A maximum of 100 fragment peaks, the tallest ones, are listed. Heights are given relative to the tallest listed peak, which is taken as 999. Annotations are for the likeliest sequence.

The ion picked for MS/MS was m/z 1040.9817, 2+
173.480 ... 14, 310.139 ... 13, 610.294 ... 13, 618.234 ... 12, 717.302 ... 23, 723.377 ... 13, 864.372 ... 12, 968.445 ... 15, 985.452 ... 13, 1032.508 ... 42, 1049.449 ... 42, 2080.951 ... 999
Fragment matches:
y2 +YQ 310.139
y10 1032.508
b5 618.234
b6 +V 717.302
b7 +F 864.372
b9 +GQ 1049.449
b9-CH4SO 985.452
prec 2080.951
Best match: FM(+15.99)HDAVFGQPGGLGNNIYQ
How sure: 90%
PTMs: oxidation on M2
Molecular formula: C93H133N25O28S
Theoretical neutral mass: 2079.9473 Da
Mass error: +0.8 ppm
Matched intensity: 96%
Cleavages seen: 5 of 18
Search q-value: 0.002
Protein: YTH domain-containing family protein 1 (YTHDF1, Q9BYJ9)
Position in protein: 99-117
Stretches of unproven order: F1-A5, G8-Q9, P10-I17, Y18-Q19

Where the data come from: Sample origin: Homo sapiens. Sample conditions: run type: fraction series; strain: SK-N-MC expressing HLA-A*02:01; material: cells; health: Ewing sarcoma; treatment: untreated; extract: HLA class I peptides (bb7.2 immunoprecipitation); fraction: 5. The analysis was done without digesting the sample with a protease. Instrument | Orbitrap Fusion.